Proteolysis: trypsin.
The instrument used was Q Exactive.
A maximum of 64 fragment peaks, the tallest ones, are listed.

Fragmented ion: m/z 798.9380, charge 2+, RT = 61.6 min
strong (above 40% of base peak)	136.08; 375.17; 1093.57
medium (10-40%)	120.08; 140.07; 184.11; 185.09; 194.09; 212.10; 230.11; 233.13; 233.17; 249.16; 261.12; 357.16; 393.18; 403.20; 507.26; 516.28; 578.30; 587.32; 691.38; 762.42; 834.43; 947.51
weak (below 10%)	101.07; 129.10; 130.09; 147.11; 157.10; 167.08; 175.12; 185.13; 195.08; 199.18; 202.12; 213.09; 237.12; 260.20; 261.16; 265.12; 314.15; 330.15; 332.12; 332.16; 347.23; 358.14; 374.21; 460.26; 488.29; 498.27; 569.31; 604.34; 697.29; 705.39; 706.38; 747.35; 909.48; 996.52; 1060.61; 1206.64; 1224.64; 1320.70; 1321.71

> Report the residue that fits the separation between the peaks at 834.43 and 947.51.
Gap 113.08: leucine or isoleucine (L/I), residue mass 113.08.

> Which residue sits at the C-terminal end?
It is arginine (R).

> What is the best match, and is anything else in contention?
YIPYIIETSAGLTR (0.99)

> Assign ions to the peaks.
175.12 [y1 +R] | 604.34 [y6] | 705.39 [y7 +T] | 834.43 [y8 +E] | 947.51 [y9 +I] | 1060.61 [y10 +I] | 374.21 [b3 +YIP] | 1321.71 [b12] | 587.32 [y6-NH3] | 1206.64 [y11-NH3] | 249.16 [a2] | 136.08 [Imm-Y]
Probable co-eluting peptide: QTYIPSFALAC(cam)SIK, charge 2, m/z 799.92; its peaks: 147.11 [y1] | 230.11 [b2] | 260.20 [y2] | 347.23 [y3] | 393.18 [b3] | 507.26 [y4] | 578.30 [y5] | 691.38 [y6] | 996.52 [y9] | 1093.57 [y10]